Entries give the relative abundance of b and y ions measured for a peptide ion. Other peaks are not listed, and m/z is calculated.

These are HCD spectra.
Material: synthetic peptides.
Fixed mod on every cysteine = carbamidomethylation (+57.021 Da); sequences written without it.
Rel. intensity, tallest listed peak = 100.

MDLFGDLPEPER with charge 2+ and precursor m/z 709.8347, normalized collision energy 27
[175.119:10.2] = y1
[247.075:46.3] = b2
[360.159:49.2] = b3
[401.214:24.9] = y3
[507.227:3.1] = b4
[530.257:7.7] = y4
[530.259:7.7] = y9²⁺
[586.801:8.3] = y10²⁺
[627.310:100.0] = y5
[679.276:10.4] = b6
[740.394:38.7] = y6
[792.360:8.0] = b7
[855.421:20.3] = y7
[912.442:95.2] = y8
[1059.510:61.8] = y9
[1172.595:9.8] = y10
[1287.622:11.2] = y11

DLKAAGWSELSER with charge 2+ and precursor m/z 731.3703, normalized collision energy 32
[175.119:14.8] = y1
[229.118:6.3] = b2
[304.162:1.8] = y2
[357.213:8.0] = b3
[391.194:5.8] = y3
[428.250:43.4] = b4
[499.287:16.9] = b5
[504.278:10.5] = y4
[556.309:4.2] = b6
[617.315:60.0] = y11²⁺
[633.320:5.4] = y5
[673.857:19.8] = y12²⁺
[720.352:27.4] = y6
[742.388:3.3] = b7
[829.420:1.1] = b8
[906.432:19.1] = y7
[958.463:1.2] = b9
[963.453:70.1] = y8
[1034.490:83.0] = y9
[1105.527:100.0] = y10
[1233.622:7.3] = y11

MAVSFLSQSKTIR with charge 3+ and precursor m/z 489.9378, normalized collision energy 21
[175.119:1.4] = y1
[203.085:31.0] = b2
[302.153:7.3] = b3
[389.185:1.8] = b4
[410.238:3.5] = y7²⁺
[466.780:6.4] = y8²⁺
[540.314:16.3] = y9²⁺
[583.830:73.7] = y10²⁺
[633.364:100.0] = y11²⁺
[668.883:58.6] = y12²⁺
[819.468:2.6] = y7

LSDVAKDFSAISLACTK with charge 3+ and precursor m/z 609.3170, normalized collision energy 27
[147.113:15.6] = y1
[201.123:34.6] = b2
[248.160:6.2] = y2
[316.150:9.0] = b3
[396.718:6.0] = y7²⁺
[408.191:8.8] = y3
[415.219:3.8] = b4
[479.228:35.2] = y4
[517.761:5.5] = b10²⁺
[592.312:26.9] = y5
[617.819:5.1] = b12²⁺
[670.848:4.4] = y12²⁺
[679.344:100.0] = y6
[706.366:9.4] = y13²⁺
[729.378:5.0] = b7
[792.428:28.2] = y7
[813.414:20.9] = y15²⁺
[856.930:32.6] = y16²⁺
[863.466:6.8] = y8
[963.478:6.0] = b9
[1034.515:37.4] = b10

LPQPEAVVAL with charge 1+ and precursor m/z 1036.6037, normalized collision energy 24
[211.144:0.7] = b2
[302.207:0.2] = y3
[339.203:5.7] = b3
[401.276:0.3] = y4
[436.255:1.3] = b4
[472.313:0.4] = y5
[565.298:10.1] = b5
[601.356:0.2] = y6
[636.335:22.7] = b6
[698.408:47.1] = y7
[735.404:80.6] = b7
[826.467:9.9] = y8
[834.472:100.0] = b8
[905.509:63.8] = b9
[923.520:8.4] = y9

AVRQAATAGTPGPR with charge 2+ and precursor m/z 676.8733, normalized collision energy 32
[171.113:17.5] = b2
[175.119:14.1] = y1
[327.214:38.2] = b3
[426.246:43.9] = y4
[584.315:13.3] = y6
[641.355:12.9] = y13²⁺
[655.352:100.0] = y7
[756.400:20.9] = y8
[827.437:27.4] = y9
[898.474:42.9] = y10
[927.501:58.5] = b10
[1026.533:57.1] = y11
[1081.575:13.4] = b12

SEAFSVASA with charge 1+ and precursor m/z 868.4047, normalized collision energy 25
[177.087:8.9] = y2
[217.082:15.8] = b2
[248.124:19.2] = y3
[288.119:100.0] = b3
[347.193:12.0] = y4
[434.225:39.8] = y5
[435.187:63.7] = b4
[522.219:63.8] = b5
[581.293:25.7] = y6
[621.288:98.3] = b6
[652.330:11.6] = y7
[692.325:83.0] = b7
[779.357:36.2] = b8

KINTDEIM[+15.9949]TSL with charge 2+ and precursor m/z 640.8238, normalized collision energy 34
[132.102:25.8] = y1
[219.134:58.3] = y2
[242.186:8.0] = b2
[320.182:15.4] = y3
[351.177:2.9] = b6²⁺
[356.229:7.6] = b3
[407.719:3.2] = b7²⁺
[457.277:5.2] = b4
[467.217:6.2] = y4
[481.237:14.9] = b8²⁺
[531.760:2.8] = b9²⁺
[572.304:18.8] = b5
[575.276:2.5] = b10²⁺
[701.346:59.6] = b6
[814.430:100.0] = b7
[961.466:23.4] = b8
[1062.514:5.6] = b9

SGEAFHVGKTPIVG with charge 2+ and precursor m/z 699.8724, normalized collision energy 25
[145.061:1.5] = b2
[274.103:6.3] = b3
[288.192:0.9] = y3
[345.140:10.1] = b4
[385.245:27.8] = y4
[454.272:10.1] = y9²⁺
[486.292:6.5] = y5
[492.209:7.3] = b5
[507.754:5.1] = b10²⁺
[527.806:5.0] = y10²⁺
[556.280:17.6] = b11²⁺
[563.324:6.6] = y11²⁺
[612.822:75.4] = b12²⁺
[614.387:3.0] = y6
[627.846:2.3] = y12²⁺
[629.268:19.7] = b6
[662.356:100.0] = b13²⁺
[671.409:26.3] = y7
[728.336:29.6] = b7
[770.477:13.7] = y8
[785.358:4.9] = b8
[907.536:13.6] = y9
[913.453:9.9] = b9
[1014.500:16.7] = b10
[1054.604:2.7] = y10
[1224.637:7.5] = b12

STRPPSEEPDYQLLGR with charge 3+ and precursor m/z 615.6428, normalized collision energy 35
[175.119:25.1] = y1
[189.087:8.9] = b2
[221.624:1.2] = b4²⁺
[232.140:55.9] = y2
[270.150:4.8] = b5²⁺
[293.687:1.5] = y5²⁺
[313.666:2.4] = b6²⁺
[345.188:47.4] = b3
[345.224:58.8] = y3
[375.219:3.3] = y6²⁺
[378.188:9.2] = b7²⁺
[442.241:8.9] = b4
[442.709:16.7] = b8²⁺
[458.309:100.0] = y4
[481.259:78.1] = y8²⁺
[491.235:4.7] = b9²⁺
[539.294:4.1] = b5
[548.749:2.7] = b10²⁺
[586.367:61.2] = y5
[626.326:23.3] = b6
[630.281:6.9] = b11²⁺
[694.310:4.1] = b12²⁺
[749.430:73.4] = y6
[750.870:4.3] = y13²⁺
[755.368:71.7] = b7
[828.921:4.1] = y14²⁺
[864.457:50.3] = y7
[884.411:94.9] = b8
[961.510:76.6] = y8
[1090.553:4.2] = y9
[1096.491:27.0] = b10
[1259.554:4.0] = b11
[1387.612:2.3] = b12